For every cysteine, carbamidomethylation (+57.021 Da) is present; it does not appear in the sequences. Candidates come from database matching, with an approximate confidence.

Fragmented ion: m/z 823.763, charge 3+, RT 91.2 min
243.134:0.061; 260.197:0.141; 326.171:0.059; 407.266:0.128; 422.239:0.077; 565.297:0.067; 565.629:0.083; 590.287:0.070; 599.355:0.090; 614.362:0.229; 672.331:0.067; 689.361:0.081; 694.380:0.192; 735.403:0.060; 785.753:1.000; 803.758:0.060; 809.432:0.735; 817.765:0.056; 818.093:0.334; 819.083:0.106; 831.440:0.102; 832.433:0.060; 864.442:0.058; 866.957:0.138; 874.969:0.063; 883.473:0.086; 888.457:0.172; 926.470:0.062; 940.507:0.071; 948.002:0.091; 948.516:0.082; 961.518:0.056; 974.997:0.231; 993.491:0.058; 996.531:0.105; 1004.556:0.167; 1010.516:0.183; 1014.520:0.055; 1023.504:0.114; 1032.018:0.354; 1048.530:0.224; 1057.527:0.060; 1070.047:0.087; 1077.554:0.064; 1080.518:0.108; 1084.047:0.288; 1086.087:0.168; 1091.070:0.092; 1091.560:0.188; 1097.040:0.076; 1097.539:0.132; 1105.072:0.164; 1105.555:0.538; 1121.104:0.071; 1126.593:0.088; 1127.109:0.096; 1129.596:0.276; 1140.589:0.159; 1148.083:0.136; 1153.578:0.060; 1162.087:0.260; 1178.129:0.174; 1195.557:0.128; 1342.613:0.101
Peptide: [+43.0058]-APSYLEISSMRRILDSAEFIK, very high, 99%
PTMs: carbamylation on the N-terminus
Molecular formula: C109H177N29O34S
Theoretical neutral mass: 2468.2733 Da
Intensity explained: 49%
Cleavages seen: 10 of 20
Protein: General transcription factor II-I (GTF2I, P78347)
Position in protein: 917-937
Organism: Homo sapiens
Measured neutral mass: 2468.267 Da
Order not fixed by the main ion series: I7-D15, S16-E18
Interpreted peaks: y_2 260.197, y_3 407.266, y_6 694.380, y_15(2+) 883.473, y_16(2+) 948.002, y_17(2+) 1004.556, y_18(2+) 1086.087, y_19(2+) 1129.596, y_20(2+) 1178.129, y_20(3+) 785.753, b_15(2+) 888.457, b_18(2+) 1032.018, b_19(2+) 1105.555, b_20(2+) 1162.087, y_15-NH3(2+) 874.969, y_18-NH3(2+) 1077.554, y_19-NH3(2+) 1121.104, b_18-NH3(2+) 1023.504, b_19-NH3(2+) 1097.040, b_20-NH3(2+) 1153.578, precursor-H2O(3+) 817.765, precursor-NH3(3+) 818.093, int(PSYLE) 590.287, b_19-NH3(2+) 13C 1097.539

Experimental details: This one is from Homo sapiens. The protease used was trypsin. Fragmentation used: HCD.